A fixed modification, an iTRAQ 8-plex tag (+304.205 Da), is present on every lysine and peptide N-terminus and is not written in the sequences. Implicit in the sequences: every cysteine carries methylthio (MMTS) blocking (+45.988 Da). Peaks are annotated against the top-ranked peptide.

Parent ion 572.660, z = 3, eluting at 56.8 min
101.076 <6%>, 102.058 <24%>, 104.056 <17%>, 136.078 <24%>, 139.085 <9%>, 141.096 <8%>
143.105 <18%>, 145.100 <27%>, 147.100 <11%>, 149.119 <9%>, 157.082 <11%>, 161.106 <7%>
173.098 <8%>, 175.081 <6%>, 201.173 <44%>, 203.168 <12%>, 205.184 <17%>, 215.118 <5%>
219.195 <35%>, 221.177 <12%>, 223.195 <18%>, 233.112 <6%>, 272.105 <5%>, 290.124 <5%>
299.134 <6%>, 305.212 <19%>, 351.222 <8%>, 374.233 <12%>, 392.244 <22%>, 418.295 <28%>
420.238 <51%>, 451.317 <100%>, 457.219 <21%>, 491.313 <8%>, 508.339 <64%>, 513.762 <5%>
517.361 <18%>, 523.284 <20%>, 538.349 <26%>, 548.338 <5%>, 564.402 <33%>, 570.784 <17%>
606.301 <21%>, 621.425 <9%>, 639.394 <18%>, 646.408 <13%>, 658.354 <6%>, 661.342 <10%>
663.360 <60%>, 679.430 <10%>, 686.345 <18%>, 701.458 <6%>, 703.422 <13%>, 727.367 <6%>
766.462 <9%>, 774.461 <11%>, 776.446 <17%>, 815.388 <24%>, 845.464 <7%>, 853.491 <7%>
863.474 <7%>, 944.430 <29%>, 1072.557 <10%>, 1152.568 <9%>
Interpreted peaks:
305.212: intact tag
392.244: b1+
451.317: y1+
491.313: b2+
548.338: b3+
564.402: y2+
663.360: b4+
679.430: y3+
766.462: y4+
776.446: b5+
845.464: b6-H2O+
853.491: y5+
863.474: b6+
1152.568: b9+
Possible sequences:
* SVGDLSSSDLK, probability 0.99
Mods: only the fixed ones
Theoretical neutral mass: 1714.9563 Da
Matched intensity: 28%
Source protein: Phosphoglycerate kinase (Lalb_Chr25g0284531, A0A6A4MZ63)
Precursor neutral mass: 1714.958 Da
Probable co-eluting peptide: SMYEEMTSK (3+), giving b2+ 523.284, y2+ 538.349, y3+ 639.394, b3+ 686.345, b4+ 815.388, b5+ 944.430

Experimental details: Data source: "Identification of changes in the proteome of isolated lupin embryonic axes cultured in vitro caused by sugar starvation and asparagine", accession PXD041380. The study covers Lupinus albus and Lupinus mutabilis. Recorded for this sample: material: embryonic axes; time: 96 h in vitro culture; medium: Heller medium. Cleavage enzyme: trypsin. Data were collected on Q Exactive.